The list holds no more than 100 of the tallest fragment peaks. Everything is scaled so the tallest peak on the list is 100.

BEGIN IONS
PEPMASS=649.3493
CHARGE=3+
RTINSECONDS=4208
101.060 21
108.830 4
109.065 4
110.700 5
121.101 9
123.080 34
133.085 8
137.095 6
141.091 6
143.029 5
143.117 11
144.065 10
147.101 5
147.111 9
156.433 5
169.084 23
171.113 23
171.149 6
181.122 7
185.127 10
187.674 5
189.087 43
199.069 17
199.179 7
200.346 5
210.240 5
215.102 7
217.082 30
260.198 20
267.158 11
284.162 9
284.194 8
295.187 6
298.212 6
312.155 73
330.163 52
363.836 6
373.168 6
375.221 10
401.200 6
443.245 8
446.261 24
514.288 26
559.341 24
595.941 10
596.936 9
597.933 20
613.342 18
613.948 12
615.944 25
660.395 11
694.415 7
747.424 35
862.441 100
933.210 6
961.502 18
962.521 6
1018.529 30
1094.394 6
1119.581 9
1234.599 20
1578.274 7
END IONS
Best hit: DTLIAVVDTGVDSTLADLK
Conf.: near certain, 99%
Mods: none; Monoisotopic mass: 1945.0256 Da; Mass error: +0.3 ppm; Matched intensity: 68%; Bond coverage: 17 of 18; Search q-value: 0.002; Taxon: Bacillus subtilis; Measured neutral mass: 1945.026 Da; Stretches of unproven order: D1-T2
Annotated peaks: 147.111: y1; 260.198: y2; 375.221: y3; 446.261: y4; 559.341: y5; 660.395: y6; 747.424: y7; 862.441: y8; 961.502: y9; 1018.529: y10; 1119.581: y11; 1234.599: y12; 217.082: b2; 330.163: b3; 443.245: b4; 514.288: b5; 613.342: b6; 199.069: b2-H2O; 312.155: b3-H2O; 694.415: b7-H2O; 189.087: a2; 143.117: internal AV-CO; 171.113: internal AV; 185.127: internal IA; 215.102: internal VD; 284.194: internal IAV; 298.212: internal LIA; 373.168: internal VDTG; 401.200: internal TLAD

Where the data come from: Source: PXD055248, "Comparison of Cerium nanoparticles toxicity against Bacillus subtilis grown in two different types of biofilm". In terms of species, the sample is from Bacillus subtilis. Sample conditions: strain: NCIB3610. Proteolysis: trypsin. Data acquired on Q Exactive.